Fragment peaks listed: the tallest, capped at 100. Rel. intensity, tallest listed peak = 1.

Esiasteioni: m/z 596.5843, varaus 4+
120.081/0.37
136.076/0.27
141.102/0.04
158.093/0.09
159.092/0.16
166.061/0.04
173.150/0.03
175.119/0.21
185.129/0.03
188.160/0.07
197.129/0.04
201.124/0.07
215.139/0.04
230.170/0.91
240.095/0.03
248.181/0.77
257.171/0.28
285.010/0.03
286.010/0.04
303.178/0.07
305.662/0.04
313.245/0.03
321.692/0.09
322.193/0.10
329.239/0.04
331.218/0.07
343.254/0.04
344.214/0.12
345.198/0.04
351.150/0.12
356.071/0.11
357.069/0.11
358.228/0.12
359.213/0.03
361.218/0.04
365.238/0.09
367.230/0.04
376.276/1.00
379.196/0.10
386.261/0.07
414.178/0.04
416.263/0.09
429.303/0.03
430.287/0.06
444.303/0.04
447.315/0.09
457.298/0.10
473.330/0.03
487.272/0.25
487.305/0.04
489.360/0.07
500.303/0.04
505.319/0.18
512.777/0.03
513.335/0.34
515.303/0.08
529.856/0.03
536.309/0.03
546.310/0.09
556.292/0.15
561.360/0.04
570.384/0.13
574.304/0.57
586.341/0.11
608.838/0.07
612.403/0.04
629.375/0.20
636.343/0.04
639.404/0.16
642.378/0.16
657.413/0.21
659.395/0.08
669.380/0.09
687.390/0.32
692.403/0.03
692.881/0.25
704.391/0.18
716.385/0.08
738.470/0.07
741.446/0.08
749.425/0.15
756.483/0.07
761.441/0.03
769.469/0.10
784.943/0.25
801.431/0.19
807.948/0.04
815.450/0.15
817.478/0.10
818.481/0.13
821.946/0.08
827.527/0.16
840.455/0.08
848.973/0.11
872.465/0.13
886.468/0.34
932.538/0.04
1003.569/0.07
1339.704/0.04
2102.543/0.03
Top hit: [TMT6plex]-QESLQAILNRMEEVHK[TMT6plex]
Confidence in the match: confident, 99%
Molecular formula: C97[13C]8H177N27[15N]2O31S
Theoretical neutral mass: 2382.3095 Da
Explained intensity: 42%
Bonds covered: 12 of 15
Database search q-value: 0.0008
Source protein: Microtubule-actin cross-linking factor 1, isoforms 1/2/3/4/5 (MACF1, Q9UPN3)
Protein's organism: Homo sapiens
Annotated peaks: 376.276: y(1), 230.170: intact tag, 574.304: b(3), 513.335: y(2), 687.390: b(4), 257.171: y(2)++, 487.272: b(2), 784.943: y(11)++, 692.881: y(9)++, 749.425: y(10)++, 556.292: b(3)-H2O, 815.450: b(5), 358.228: b(1), 848.973: y(12)++, 546.310: a(3), 669.380: b(4)-H2O, 840.455: y(12)-NH3++, 659.395: a(4), 741.446: y(4), 821.946: b(12)++, 636.343: y(8)++, 612.403: y(3)

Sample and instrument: Sample organism: Homo sapiens. The sample: material: lung tissue; clinical group: never-smoker lung adenocarcinoma without EGFR or ALK alteration; extract: tryptic peptides, high-pH reversed-phase fraction, global proteome; fraction: 7. Digestion enzyme: trypsin. How were the spectra acquired? On Q Exactive, using HCD.